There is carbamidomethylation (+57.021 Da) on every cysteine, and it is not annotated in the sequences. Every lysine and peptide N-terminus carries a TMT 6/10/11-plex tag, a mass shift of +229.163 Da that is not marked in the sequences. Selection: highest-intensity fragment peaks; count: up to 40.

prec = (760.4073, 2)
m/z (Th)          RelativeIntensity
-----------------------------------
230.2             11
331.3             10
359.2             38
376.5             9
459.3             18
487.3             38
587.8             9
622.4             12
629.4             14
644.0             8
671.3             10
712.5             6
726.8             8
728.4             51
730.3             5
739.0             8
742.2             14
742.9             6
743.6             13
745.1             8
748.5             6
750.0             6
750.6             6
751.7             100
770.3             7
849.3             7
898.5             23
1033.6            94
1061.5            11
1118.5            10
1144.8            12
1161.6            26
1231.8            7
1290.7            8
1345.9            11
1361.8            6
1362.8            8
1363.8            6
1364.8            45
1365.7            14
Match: Q[Deamidated]QPSVQYGLNR
How sure: 0.99
Elemental formula: C63[13C]4H107N18[15N]O21; Error: +0.5 ppm; Matched intensity: 58%; Cleavages seen: 8 of 10; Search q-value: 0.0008; Source protein: E3 ubiquitin-protein ligase HERC2 (PAPYR_6903, A0ABQ8UH86); Organism: Paratrimastix pyriformis; Precursor neutral mass: 1518.800 Da; Residues the ladder does not order: P3-S4, N10-R11
Labelled peaks:
- y5+, 622.4
- y6+, 750.6
- y9+, 1033.6
- y10+, 1161.6
- b1+, 359.2
- b2+, 487.3
- b4+, 671.3
- b5+, 770.3
- b6+, 898.5
- b7+, 1061.5
- b8+, 1118.5
- b9+, 1231.8
- a1+, 331.3
- y4+ or a2+, 459.3
- precursor-H2O++, 751.7

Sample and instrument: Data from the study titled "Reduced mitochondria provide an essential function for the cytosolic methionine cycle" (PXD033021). Organism(s): Paratrimastix pyriformis. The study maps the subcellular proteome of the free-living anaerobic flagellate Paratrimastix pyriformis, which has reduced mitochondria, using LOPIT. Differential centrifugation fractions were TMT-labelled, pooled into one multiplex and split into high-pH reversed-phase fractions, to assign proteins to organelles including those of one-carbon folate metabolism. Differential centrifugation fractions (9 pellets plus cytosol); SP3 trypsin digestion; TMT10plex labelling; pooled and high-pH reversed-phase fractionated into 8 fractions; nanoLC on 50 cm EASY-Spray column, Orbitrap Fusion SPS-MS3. Conditions of this sample: material: cells; tmt channels: differential centrifugation subcellular fractions (LOPIT). Digestion protease: trypsin. Instrument: Orbitrap Fusion; fragmentation: CID. MS2 resolution: low (0.5 m/z tolerance).